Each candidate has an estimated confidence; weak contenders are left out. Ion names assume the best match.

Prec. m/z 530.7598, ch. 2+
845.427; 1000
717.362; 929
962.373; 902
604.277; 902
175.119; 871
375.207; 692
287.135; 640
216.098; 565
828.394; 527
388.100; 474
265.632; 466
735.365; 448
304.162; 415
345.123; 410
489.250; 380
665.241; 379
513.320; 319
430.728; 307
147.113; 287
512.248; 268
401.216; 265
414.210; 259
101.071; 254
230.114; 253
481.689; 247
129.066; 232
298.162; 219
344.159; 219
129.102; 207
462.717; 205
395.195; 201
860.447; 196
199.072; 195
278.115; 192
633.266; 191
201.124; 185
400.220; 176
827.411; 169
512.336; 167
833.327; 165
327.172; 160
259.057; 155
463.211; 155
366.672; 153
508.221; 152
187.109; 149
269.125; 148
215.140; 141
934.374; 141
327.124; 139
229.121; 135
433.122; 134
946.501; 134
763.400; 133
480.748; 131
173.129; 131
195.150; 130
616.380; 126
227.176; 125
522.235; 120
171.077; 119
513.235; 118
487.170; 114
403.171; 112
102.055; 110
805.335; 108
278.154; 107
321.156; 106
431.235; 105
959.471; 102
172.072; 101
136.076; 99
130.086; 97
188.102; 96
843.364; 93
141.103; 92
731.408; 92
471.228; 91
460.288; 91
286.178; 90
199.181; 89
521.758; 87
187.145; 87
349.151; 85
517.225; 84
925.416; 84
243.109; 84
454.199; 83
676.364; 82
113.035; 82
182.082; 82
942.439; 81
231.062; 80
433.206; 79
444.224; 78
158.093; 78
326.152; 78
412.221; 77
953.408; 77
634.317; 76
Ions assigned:
101.071  immonium Q
129.102  y1-H2O
130.086  y1-NH3
147.113  y1
188.102  a2
199.072  b2-NH3
216.098  b2
278.154  y2
344.159  b3
375.207  y3
414.210  y7-H2O^2+
471.228  y8-H2O^2+
489.250  y4
521.758  p-H2O^2+
604.277  y5
717.362  y6
827.411  y7-H2O
828.394  y7-NH3
845.427  y7
942.439  y8-NH3
959.471  y8
Best hit: TNQLDNPMK
Confidence: 0.99
Chemical formula: C43H73N13O16S; Calculated monoisotopic mass: 1059.5019 Da; Precursor mass error: +3.0 ppm; Bonds covered: 8 of 8

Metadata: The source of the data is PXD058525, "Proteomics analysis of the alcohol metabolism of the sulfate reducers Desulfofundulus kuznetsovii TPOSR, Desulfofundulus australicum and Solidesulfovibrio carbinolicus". Label-free proteomics of sulfate-reducing bacteria grown on different alcohols as electron donors, with lactate as a non-alcohol control, to identify the alcohol dehydrogenases and aldehyde oxidoreductases used. Desulfofundulus kuznetsovii TPOSR was grown on methanol, ethanol, propanediols, butanol, pentanol and heptanol, with and without cobalt and vitamin B12. Desulfofundulus australicum and Solidesulfovibrio carbinolicus were grown on methanol, ethanol and lactate, in biological triplicates. Recorded for this sample: organism: Desulfofundulus kuznetsovii; strain: TPOSR; material: cells; genotype: wild type; treatment: electron donor: butanol; dose: 5 mM; medium: sulfate basal medium with cobalt and vitamin B12; time: mid-exponential phase; setting: 55 °C. Enzymatic digestion was performed using trypsin. Fragmentation: HCD; instrument: Orbitrap Exploris 480.